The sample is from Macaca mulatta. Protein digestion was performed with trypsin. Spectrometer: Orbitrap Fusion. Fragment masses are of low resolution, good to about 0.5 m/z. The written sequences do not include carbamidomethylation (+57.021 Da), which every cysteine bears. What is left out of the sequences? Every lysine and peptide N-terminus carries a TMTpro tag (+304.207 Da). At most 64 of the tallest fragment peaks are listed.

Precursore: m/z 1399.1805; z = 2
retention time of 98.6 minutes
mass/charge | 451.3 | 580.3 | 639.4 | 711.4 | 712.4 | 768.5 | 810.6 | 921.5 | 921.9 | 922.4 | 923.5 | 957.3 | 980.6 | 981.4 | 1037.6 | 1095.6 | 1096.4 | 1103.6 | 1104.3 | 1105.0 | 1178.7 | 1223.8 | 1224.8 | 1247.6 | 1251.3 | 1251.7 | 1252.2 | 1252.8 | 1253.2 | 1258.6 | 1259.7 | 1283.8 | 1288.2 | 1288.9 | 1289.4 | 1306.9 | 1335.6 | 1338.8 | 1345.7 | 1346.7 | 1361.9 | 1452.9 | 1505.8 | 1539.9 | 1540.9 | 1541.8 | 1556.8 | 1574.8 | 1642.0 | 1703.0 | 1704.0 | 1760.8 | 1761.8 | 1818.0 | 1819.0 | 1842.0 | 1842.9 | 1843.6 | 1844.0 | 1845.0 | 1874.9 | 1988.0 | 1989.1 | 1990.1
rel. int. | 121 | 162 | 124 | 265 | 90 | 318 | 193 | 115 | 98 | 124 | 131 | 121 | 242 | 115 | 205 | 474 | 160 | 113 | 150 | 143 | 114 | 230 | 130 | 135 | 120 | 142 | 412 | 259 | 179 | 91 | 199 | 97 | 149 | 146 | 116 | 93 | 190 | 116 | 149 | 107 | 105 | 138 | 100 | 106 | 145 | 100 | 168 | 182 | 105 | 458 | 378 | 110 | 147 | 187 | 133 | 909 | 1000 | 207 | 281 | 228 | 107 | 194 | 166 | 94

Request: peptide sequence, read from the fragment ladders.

In neutral form, the 2+ precursor at m/z 1399.1805 has a mass of 2796.346 Da.

y series from the C-terminal end, starting value H2O + H+ (19.018):
y1 451.3: +432.3 = K(+304.21)
y2 580.3: +129.0 = E
y3 711.4: +131.1 = M
y4 810.6: +99.2 = V
y5 923.5: +112.9 = L/I
y6 1037.6: +114.1 = N
y7 1223.8: +186.2 = W
y9 1452.9: +229.1 = maybe D + N, or Q + T; order not shown
y10 1539.9: +87.0 = S
y11 1703.0: +163.1 = Y
y12 1818.0: +115.0 = D
Spacing between the final y ion and MH+: 979.4 = a gap that this step does not resolve

b series, read from the N-terminus, beginning at a proton (1.007):
b ion 639.4: +638.4 = a gap that this step does not resolve
b ion 768.5: +129.1 = E
b ion 980.6: +212.1 = maybe D + P, or L/I + V; order not shown
b ion 1095.6: +115.0 = D
b ion 1258.6: +163.0 = Y
b ion 1345.7: +87.1 = S
b ion 1574.8: +229.1 = maybe D + N, or Q + T; order not shown
b ion 1760.8: +186.0 = W
b ion 1874.9: +114.1 = N
b ion 1988.0: +113.1 = L/I

These steps get as far as <gap 638.4>E<gap 212.1>DYS<gap 229.1>WNLVMEK, leaving the gaps open. Each L may be isoleucine.

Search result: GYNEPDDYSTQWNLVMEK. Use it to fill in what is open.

638.4 Da is (+304.21)-GYN, whose residues add up to 638.335.
212.1 Da is PD, whose residues add up to 212.080.
229.1 Da is TQ, whose residues add up to 229.106.
Total: 2796.356 Da calculated, 2796.346 Da from the precursor.

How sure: firm
Fragment annotation: 451.3 -> y1; 580.3 -> y2; 639.4 -> b3; 711.4 -> y3; 712.4 -> y3 13C; 768.5 -> b4; 810.6 -> y4; 923.5 -> y5; 980.6 -> b6; 981.4 -> b6 13C; 1037.6 -> y6; 1095.6 -> b7; 1096.4 -> b7 13C; 1223.8 -> y7; 1224.8 -> y7 13C; 1258.6 -> b8; 1345.7 -> b9; 1346.7 -> b9 13C; 1452.9 -> y9; 1539.9 -> y10; 1556.8 -> b11-H2O; 1574.8 -> b11; 1703.0 -> y11; 1704.0 -> y11 13C; 1760.8 -> b12; 1761.8 -> b12 13C; 1818.0 -> y12; 1819.0 -> y12 13C; 1874.9 -> b13; 1988.0 -> b14; 1989.1 -> b14 13C